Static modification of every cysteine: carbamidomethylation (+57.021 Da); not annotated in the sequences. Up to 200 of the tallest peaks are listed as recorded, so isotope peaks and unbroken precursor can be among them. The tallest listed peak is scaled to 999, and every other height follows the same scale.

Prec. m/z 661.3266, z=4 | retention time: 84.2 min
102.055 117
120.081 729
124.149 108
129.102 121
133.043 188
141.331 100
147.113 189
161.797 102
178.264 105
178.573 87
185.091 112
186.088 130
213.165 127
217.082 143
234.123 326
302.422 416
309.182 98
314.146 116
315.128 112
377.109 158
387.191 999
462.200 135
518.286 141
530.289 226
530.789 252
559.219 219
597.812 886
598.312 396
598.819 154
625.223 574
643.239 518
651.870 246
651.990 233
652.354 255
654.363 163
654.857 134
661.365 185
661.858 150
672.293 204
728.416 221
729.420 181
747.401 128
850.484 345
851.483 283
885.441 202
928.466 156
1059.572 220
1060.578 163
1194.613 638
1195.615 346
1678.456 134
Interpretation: TDCLSLPSFENAIPMGEKKDVYK, probability 90%
PTMs: only the fixed ones | Elemental formula: C116H184N28O38S2 | Calculated mass: 2641.2768 Da | Precursor error: +0.2 ppm | Share of listed intensity explained: 40% | Bonds covered: 6 of 22 | Taxon: Homo sapiens | Neutral mass: 2641.277 Da | Stretches of unproven order: T1-D2, L4-P7, S8-A12, P14-Y22
Fragment matches:
| m/z | ion |
|---|---|
| 102.055 | E immonium |
| 120.081 | F immonium |
| 129.102 | y1-H2O |
| 133.043 | C(cam) immonium |
| 147.113 | y1 |
| 217.082 | b2 |
| 315.128 | internal ENA |
| 377.109 | b3 |
| 462.200 | internal FENA |
| 559.219 | b5-H2O |
| 597.812 | y10 2+ |
| 598.312 | y10 2+ isotope |
| 598.819 | y10 2+ 2nd isotope |
| 654.363 | y11 2+ |
| 672.293 | b6-H2O |
| 928.466 | y16 2+ |
| 1194.613 | y10 |
| 1195.615 | y10 isotope |

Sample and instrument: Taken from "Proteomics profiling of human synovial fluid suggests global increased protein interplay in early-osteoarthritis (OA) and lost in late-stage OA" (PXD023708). Sample: Homo sapiens. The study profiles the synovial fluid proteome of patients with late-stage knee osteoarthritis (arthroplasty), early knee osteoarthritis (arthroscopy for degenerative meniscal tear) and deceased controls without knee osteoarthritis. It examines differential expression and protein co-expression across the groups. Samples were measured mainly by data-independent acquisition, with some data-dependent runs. Protease: trypsin. Instrument = Q Exactive HF-X; fragmentation = HCD.